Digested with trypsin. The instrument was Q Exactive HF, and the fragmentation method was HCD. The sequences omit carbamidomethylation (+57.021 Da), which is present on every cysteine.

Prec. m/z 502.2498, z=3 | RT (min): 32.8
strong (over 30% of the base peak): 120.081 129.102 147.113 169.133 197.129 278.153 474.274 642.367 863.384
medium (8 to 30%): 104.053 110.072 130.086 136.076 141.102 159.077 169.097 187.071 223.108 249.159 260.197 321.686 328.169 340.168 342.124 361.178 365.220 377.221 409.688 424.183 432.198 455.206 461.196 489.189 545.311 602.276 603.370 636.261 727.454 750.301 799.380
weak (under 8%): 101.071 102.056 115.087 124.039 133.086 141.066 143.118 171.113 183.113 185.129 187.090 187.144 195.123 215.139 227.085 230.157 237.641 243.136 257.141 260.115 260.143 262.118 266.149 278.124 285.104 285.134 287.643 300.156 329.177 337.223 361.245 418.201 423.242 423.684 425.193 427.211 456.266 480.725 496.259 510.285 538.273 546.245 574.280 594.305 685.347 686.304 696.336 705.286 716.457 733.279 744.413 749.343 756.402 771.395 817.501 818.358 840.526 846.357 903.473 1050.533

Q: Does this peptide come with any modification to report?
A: Yes. What should be reported: oxidation on M3.

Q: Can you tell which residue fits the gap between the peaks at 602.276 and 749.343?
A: Gap: 147.067 | Match: phenylalanine (F) | Residue mass: 147.068

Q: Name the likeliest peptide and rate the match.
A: IGM[Oxidation]HFFNPAPVMK [90%]

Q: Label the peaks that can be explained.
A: 104.05: immonium M; 110.07: immonium H; 120.08: immonium F; 129.10: y1-H2O; 130.09: y1-NH3; 141.10: PA-CO internal; 143.12: a2; 147.11: y1; 169.10: PA internal; 169.13: PV-CO internal; 171.11: b2; 197.13: PV internal; 237.64: y4^2; 257.14: HF-CO internal; 260.14: y2-H2O; 262.12: FN internal; 266.15: PAP internal; 278.15: y2; 285.10: M[Oxidation]H internal; 285.13: HF internal; 321.69: y6^2; 328.17: PVM internal; 342.12: GM[Oxidation]H internal; 365.22: PAPV internal; 377.22: y3; 423.68: b7-NH3^2; 427.21: a4; 432.20: b7^2; 455.21: b4; 456.27: y4-H2O; 474.27: y4; 480.73: b8^2; 489.19: GM[Oxidation]HF internal; 496.26: PAPVM internal; 538.27: b5-CH4SO; 545.31: y5; 546.25: HFFN internal; 574.28: a5; 594.31: y10^2; 602.28: b5; 642.37: y6; 685.35: b6-CH4SO; 696.34: y12^2; 749.34: b6; 756.40: y7; 846.36: b7-NH3; 863.38: b7; 903.47: y8; 1050.53: y9

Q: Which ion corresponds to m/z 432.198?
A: Peak at m/z 432.198, assigned b7^2: the first 7 residues (IGMHFFN), charge 2+.

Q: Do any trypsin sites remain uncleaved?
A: The peptide contains none.

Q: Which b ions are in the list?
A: b2, b4, b5, b6, b7 and b8.

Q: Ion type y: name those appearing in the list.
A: y1, y2, y3, y4, y5, y6, y7, y8, y9, y10 and y12.